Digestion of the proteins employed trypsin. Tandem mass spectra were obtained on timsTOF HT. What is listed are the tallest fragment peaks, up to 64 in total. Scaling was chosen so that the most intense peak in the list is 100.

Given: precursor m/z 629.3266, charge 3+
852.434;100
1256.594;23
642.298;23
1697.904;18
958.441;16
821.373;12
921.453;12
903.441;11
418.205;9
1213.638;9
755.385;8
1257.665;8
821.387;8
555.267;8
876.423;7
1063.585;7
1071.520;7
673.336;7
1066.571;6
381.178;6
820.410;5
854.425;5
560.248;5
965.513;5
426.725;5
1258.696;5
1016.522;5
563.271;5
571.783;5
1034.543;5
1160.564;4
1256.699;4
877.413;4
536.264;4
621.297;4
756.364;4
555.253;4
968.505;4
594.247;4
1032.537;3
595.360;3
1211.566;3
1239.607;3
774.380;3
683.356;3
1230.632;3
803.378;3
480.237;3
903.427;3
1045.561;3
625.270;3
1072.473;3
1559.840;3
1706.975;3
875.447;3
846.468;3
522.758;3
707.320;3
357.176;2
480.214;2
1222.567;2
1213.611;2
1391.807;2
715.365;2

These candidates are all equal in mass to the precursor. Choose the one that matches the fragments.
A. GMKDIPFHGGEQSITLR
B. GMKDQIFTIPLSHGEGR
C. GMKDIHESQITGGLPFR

Pick B, GMKDQIFTIPLSHGEGR.

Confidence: 99%
Labelled peaks:
int DQI	357.176
y4	418.205
y8^2	426.725
y5	555.267
b5	560.248
y6-NH3	625.270
y6	642.298
b6	673.336
y7	755.385
b7-NH3	803.378
b7	820.410
y8	852.434
b8-H2O	903.441
b8	921.453
y9	965.513
b9-H2O	1016.522
b9	1034.543
y10	1066.571
y11	1213.638
y15	1697.904